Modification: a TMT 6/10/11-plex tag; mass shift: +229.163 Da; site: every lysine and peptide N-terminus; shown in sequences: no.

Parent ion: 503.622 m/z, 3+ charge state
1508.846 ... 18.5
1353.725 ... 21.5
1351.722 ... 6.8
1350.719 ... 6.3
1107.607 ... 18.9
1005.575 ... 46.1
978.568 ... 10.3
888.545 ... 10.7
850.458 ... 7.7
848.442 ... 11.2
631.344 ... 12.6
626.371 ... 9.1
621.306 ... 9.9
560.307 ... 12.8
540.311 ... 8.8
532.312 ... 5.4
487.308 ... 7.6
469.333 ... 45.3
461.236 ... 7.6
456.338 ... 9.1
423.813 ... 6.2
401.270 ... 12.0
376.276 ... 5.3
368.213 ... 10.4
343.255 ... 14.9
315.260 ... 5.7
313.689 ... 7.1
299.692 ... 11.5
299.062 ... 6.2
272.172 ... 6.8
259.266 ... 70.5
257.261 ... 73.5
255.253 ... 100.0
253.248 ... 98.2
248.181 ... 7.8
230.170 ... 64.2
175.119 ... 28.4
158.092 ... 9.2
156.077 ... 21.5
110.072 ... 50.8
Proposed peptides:
1. FEDKEVQR	high
Monoisotopic mass: 1507.8400 Da | Matched intensity: 19% | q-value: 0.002 | From protein: Luminal-binding protein 4 (KIW84_070671, A0A9D4ZUR5) | Species: Pisum sativum
Fragment assignments:
y1 175.119
y5 888.545
b3 621.306
b4 978.568
b5 1107.607
y1-NH3 158.092
parent 1508.846
cleaved tag 230.170

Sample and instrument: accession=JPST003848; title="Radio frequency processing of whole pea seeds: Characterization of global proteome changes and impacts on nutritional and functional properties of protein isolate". The specimen is from Lathyrus oleraceus subsp. oleraceus. Sample conditions: material: seed protein isolate. enzyme=trypsin. Spectra were acquired on Q Exactive.